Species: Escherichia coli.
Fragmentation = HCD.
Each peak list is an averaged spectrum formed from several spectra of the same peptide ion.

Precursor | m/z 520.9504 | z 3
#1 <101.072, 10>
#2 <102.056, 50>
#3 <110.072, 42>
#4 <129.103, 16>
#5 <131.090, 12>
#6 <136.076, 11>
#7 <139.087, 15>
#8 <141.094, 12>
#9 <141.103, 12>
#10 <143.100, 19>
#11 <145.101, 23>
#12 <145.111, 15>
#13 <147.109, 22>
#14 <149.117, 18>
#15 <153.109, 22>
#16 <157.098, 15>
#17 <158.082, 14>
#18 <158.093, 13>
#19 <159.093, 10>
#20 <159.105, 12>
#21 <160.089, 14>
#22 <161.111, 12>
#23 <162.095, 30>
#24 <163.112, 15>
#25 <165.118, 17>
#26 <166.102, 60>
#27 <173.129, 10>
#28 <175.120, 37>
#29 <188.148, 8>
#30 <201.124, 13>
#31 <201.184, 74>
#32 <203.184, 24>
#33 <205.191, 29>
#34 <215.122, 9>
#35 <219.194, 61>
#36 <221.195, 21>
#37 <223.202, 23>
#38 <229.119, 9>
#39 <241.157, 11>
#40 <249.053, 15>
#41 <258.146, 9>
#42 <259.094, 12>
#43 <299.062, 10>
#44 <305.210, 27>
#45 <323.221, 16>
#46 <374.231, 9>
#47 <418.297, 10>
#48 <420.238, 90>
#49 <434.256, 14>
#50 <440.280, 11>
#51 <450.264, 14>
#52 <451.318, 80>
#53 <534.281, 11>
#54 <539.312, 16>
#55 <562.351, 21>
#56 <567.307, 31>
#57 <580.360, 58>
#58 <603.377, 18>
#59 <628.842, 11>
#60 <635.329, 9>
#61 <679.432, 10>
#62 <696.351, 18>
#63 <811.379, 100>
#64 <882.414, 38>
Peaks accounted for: 451.318 -> y1 +K[+304.2054], 580.360 -> y2 +E, 679.432 -> y3 +V, 420.238 -> b1 +[+304.2054]-D, 567.307 -> b2 +F, 696.351 -> b3 +E, 811.379 -> b4 +D, 882.414 -> b5 +A, 562.351 -> y2-18, 539.312 -> a2, 102.056 -> immonium E, 305.210 -> cleaved tag
Possible identities:
* [+304.2054]-DFEDAVEK[+304.2054] (prob. 0.99)
Modifications: an iTRAQ 8-plex tag on the N-terminus and an iTRAQ 8-plex tag on K8; Intensity explained: 36%; Residues whose order the peaks leave open: none